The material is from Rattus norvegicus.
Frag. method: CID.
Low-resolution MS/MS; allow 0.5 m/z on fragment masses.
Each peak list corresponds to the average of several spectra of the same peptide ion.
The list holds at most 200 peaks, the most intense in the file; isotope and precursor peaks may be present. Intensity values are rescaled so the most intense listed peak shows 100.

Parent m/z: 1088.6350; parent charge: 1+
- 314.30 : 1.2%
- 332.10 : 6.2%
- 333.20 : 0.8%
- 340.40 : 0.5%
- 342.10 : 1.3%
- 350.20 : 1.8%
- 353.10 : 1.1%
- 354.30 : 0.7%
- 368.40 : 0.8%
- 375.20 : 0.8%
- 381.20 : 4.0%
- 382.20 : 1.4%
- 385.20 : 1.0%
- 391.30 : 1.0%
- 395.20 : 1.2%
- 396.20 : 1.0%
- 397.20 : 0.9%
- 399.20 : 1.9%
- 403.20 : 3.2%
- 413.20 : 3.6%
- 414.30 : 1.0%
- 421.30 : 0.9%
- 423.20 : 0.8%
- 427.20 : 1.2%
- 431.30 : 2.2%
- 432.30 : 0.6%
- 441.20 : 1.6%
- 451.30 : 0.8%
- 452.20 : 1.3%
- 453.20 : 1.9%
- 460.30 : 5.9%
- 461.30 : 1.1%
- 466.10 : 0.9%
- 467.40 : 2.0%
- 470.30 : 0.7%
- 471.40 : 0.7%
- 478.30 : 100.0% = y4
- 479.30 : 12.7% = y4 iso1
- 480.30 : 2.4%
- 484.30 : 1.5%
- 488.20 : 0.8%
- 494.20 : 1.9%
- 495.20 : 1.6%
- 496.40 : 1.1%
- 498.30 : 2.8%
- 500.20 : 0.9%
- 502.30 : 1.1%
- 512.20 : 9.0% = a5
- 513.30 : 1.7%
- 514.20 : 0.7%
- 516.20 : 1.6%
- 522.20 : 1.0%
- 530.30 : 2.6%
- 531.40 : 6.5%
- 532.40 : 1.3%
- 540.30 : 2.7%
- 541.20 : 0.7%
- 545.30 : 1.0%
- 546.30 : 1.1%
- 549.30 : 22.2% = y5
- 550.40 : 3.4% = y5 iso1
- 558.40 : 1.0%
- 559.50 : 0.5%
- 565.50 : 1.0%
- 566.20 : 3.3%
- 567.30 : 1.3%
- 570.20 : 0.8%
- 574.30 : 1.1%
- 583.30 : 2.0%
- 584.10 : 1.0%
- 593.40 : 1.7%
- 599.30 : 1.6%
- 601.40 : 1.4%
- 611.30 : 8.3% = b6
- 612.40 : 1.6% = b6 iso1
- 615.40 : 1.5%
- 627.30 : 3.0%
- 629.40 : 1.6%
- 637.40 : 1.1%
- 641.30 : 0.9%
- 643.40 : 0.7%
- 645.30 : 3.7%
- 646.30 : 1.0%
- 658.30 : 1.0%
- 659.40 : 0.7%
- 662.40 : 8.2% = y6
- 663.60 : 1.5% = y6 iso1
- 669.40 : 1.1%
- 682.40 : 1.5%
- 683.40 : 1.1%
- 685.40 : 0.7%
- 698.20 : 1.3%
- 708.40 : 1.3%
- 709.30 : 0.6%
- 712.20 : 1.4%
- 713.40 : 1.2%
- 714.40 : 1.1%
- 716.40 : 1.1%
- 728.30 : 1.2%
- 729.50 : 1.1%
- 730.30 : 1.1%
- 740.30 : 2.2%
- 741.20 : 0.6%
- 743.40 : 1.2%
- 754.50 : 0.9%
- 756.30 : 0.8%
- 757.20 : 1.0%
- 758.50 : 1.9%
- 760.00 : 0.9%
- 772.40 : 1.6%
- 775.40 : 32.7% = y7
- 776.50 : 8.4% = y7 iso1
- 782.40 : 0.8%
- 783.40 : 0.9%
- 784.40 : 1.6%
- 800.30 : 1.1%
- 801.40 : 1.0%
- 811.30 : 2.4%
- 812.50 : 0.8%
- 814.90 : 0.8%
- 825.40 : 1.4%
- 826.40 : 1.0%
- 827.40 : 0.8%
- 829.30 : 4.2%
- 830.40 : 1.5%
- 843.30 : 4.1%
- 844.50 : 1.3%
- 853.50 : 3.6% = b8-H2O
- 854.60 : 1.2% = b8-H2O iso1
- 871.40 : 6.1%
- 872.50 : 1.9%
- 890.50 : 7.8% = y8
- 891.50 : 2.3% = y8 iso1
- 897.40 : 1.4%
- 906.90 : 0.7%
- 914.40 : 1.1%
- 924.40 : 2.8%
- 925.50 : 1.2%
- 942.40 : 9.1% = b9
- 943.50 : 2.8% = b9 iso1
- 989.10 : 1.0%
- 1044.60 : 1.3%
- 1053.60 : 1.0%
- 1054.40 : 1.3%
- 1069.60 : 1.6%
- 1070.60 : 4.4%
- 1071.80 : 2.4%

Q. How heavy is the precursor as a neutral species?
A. Multiplying (m/z − 1.00728) by 1 gives a neutral mass of 1087.628 Da.

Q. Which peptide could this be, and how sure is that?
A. VVDLLAPYAK
Assignment confidence: confident

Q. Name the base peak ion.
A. Ion: y4. m/z: 478.30. Corresponds to the last 4 residues (PYAK), charge 1+.

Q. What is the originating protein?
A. ATP synthase F(1) complex catalytic subunit beta, mitochondrial (Atp5f1b, P10719), residues 189 to 198.